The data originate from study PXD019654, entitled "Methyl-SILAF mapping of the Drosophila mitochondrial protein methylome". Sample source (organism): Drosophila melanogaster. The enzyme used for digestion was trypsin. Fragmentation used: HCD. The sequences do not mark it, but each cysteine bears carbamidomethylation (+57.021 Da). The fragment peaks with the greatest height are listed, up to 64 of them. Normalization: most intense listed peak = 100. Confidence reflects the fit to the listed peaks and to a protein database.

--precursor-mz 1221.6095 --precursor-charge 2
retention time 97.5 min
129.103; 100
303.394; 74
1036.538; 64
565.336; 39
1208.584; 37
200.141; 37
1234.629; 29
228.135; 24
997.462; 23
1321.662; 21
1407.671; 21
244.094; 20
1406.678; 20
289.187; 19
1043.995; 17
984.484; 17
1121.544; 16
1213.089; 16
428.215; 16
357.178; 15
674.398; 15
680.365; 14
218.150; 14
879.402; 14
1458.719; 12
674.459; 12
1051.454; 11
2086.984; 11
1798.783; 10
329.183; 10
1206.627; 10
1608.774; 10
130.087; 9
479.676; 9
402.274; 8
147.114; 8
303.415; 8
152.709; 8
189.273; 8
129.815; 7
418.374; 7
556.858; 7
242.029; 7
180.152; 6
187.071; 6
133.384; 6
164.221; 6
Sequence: NLKPEECLHIGDGPTTDYLAAK, probability 99%
Molecular formula: C106H168N28O36S | Theoretical neutral mass: 2441.1897 Da | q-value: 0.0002 | Taxon: Drosophila melanogaster | Measured neutral mass: 2441.204 Da
Fragment ions:
129.103: y1-H2O
130.087: y1-NH3
147.114: y1
200.141: a2
218.150: y2
228.135: b2
289.187: y3
357.178: int(GPTT)
402.274: y4
565.336: y5
680.365: y6
984.484: b8
1036.538: y10
1043.995: y19++
1121.544: b9
1206.627: a10
1208.584: y12
1213.089: parent-NH3++
1234.629: b10
1321.662: y13
1406.678: b12
1407.671: b12 isotope
1458.719: y14
2086.984: y19